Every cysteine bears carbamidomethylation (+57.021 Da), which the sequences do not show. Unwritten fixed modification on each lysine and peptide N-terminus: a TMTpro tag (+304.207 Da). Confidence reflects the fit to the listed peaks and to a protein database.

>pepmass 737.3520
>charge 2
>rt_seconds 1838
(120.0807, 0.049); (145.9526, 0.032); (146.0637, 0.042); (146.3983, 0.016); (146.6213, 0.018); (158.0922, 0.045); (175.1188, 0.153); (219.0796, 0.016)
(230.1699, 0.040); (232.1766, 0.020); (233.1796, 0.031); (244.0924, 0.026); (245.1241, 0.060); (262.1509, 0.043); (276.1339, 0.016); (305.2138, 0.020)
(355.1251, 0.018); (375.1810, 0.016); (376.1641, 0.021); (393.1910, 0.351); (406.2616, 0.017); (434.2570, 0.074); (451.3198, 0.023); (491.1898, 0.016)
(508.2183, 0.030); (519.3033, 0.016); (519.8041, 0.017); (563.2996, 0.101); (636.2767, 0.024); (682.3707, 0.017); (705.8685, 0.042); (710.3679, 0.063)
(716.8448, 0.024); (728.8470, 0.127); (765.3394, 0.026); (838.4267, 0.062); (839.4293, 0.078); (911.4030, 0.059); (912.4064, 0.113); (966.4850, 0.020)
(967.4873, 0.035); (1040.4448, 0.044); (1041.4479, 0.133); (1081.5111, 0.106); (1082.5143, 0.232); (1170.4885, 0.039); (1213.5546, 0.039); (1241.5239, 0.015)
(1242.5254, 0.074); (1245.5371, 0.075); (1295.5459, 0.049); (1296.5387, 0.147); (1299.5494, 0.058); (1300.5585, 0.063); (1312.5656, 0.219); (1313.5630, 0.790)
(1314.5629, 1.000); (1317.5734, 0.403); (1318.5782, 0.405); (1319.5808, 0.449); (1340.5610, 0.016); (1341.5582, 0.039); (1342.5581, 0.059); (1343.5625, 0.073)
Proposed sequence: EEFQQDMSR
How sure: 99%
Not ruled out: none
Mods: only the fixed ones
Calculated mass: 1472.6890 Da
Bond coverage: 8 of 8
Protein match: Xylosyl- and glucuronyltransferase LARGE1 (Large1, Q9Z1M7)
Position in protein: 732-740
Neutral mass: 1472.689 Da
Assignments: imm(F) = 120.0807; y1-NH3 = 158.0922; y1 = 175.1188; y2-NH3 = 245.1241; y2 = 262.1509; tag ion = 305.2138; y3-H2O = 375.1810; y3-NH3 = 376.1641; y3 = 393.1910; a1 = 406.2616; b1 = 434.2570; y4-NH3 = 491.1898; y4 = 508.2183; b2 = 563.2996; y5 = 636.2767; a3 = 682.3707; b3 = 710.3679; b4 = 838.4267; y7 = 911.4030; b5 = 966.4850; y8 = 1040.4448; b6 = 1081.5111

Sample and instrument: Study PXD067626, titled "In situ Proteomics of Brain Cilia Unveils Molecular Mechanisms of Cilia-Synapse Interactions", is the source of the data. The sample was sourced from Mus musculus. enzyme=trypsin. The spectra were recorded with HCD fragmentation.